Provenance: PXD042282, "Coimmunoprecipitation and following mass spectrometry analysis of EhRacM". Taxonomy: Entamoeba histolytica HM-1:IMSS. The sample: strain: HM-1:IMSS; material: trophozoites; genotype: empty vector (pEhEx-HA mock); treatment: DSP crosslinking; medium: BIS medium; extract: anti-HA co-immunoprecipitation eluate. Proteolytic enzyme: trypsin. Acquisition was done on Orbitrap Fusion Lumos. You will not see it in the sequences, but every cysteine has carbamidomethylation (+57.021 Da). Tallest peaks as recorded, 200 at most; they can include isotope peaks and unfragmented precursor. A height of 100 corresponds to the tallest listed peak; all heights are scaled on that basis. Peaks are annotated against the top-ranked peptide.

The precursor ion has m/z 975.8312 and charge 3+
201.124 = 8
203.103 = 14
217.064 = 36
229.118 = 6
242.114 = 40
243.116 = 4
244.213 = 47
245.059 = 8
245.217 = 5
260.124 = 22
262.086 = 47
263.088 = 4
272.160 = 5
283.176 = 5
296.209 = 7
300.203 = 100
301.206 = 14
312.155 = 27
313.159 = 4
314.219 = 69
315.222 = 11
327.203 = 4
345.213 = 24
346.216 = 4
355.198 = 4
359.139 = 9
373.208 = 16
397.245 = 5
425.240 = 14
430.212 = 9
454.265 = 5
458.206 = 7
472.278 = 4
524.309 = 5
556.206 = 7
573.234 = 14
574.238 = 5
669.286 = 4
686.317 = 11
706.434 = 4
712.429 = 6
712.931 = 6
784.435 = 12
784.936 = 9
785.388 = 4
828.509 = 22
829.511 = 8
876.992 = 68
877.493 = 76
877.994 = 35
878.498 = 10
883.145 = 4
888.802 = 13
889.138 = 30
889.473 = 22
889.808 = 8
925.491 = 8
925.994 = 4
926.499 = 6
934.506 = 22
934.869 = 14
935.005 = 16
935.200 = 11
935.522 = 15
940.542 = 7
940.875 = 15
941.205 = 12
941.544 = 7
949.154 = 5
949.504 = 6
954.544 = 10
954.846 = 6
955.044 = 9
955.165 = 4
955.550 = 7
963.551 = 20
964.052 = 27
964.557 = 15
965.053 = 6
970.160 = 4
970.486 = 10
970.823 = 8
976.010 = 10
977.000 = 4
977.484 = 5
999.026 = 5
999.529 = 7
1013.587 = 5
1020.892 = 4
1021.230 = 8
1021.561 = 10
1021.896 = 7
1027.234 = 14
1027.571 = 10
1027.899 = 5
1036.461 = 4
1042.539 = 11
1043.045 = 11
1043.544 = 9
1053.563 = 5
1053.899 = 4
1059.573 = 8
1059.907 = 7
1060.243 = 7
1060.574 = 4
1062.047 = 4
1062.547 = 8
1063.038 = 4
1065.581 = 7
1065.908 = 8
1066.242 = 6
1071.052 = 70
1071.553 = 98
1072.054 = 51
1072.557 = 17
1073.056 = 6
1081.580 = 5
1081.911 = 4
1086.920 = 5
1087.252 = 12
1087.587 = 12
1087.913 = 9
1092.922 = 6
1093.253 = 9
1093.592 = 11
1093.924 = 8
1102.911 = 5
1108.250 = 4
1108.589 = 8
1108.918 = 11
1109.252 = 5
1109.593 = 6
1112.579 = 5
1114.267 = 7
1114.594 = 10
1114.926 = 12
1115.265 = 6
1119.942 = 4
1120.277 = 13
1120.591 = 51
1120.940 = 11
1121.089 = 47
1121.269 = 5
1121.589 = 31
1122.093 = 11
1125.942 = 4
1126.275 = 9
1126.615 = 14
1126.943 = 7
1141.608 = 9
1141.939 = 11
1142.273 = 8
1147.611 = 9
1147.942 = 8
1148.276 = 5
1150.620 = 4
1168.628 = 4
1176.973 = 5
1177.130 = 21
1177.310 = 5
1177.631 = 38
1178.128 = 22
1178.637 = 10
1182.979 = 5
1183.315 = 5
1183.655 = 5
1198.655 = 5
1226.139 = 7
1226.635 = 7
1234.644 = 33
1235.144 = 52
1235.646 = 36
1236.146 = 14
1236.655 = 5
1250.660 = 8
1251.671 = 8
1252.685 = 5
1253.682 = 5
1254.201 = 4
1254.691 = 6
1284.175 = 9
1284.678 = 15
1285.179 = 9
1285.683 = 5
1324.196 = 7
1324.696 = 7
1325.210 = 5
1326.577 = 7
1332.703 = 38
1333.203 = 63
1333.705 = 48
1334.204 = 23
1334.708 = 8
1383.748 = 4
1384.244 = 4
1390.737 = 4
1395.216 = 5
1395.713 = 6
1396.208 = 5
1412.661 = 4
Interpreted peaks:
| m/z | ion |
|---|---|
| 828.51 | y7 |
| 784.44 | y13++ |
| 876.99 | y15++ +GK |
| 934.51 | y16++ +N[Deamidated] |
| 999.03 | y17++ +E |
| 1042.54 | y18++ +S |
| 1071.05 | y19++ +G |
| 1120.59 | y20++ +V |
| 1177.13 | y21++ +L |
| 1234.64 | y22++ +D |
| 1284.18 | y23++ +V |
| 1332.70 | y24++ +P |
| 888.80 | y24+++ |
| 262.09 | b2 +M[Oxidation]N |
| 359.14 | b3 +P |
| 458.21 | b4 +V |
| 573.23 | b5 +D |
| 686.32 | b6 +L |
| 785.39 | b7 +V |
| 1062.05 | y19-H2O++ |
| 1062.55 | y19-NH3++ |
| 1226.14 | y22-NH3++ |
| 1324.20 | y24-NH3++ |
| 245.06 | b2-NH3 |
| 556.21 | b5-NH3 |
| 669.29 | b6-NH3 |
| 430.21 | a4 |
| 970.16 | precursor-NH3+++ |
| 283.18 | int GKP |
| 312.16 | int PVD |
| 425.24 | int PVDL |
| 524.31 | int PVDLV |
| 263.09 | b2 13C |
| 313.16 | int PVD 13C |
| 574.24 | b5 13C |
| 784.94 | y13++ 13C |
| 829.51 | y7 13C |
| 877.49 | y15++ 13C |
| 877.99 | y15++ 13C2 |
| 878.50 | y15++ 13C3 |
| 889.14 | y24+++ 13C |
| 889.47 | y24+++ 13C2 |
| 889.81 | y24+++ 13C3 |
| 935.01 | y16++ 13C |
| 970.49 | precursor-NH3+++ 13C |
| 970.82 | precursor-NH3+++ 13C2 |
| 999.53 | y17++ 13C |
| 1043.05 | y18++ 13C |
| 1043.54 | y18++ 13C2 |
| 1071.55 | y19++ 13C |
| 1072.05 | y19++ 13C2 |
| 1072.56 | y19++ 13C3 |
| 1121.09 | y20++ 13C |
| 1121.59 | y20++ 13C2 |
| 1122.09 | y20++ 13C3 |
| 1177.63 | y21++ 13C |
| 1178.13 | y21++ 13C2 |
| 1178.64 | y21++ 13C3 |
| 1226.64 | y22-NH3++ 13C |
| 1235.14 | y22++ 13C |
| 1235.65 | y22++ 13C2 |
| 1236.15 | y22++ 13C3 |
| 1284.68 | y23++ 13C |
| 1285.18 | y23++ 13C2 |
| 1285.68 | y23++ 13C3 |
| 1324.70 | y24-NH3++ 13C |
| 1333.20 | y24++ 13C |
| 1333.71 | y24++ 13C2 |
| 1334.20 | y24++ 13C3 |
Interpretation: M[Oxidation]NPVDLVGSEN[Deamidated]GKPLREEDALLAWVR - 0.99
Theoretical neutral mass: 2924.4702 Da | Mass error: +0.5 ppm | Bond coverage: 12 of 25 | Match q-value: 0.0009 | Species: Entamoeba histolytica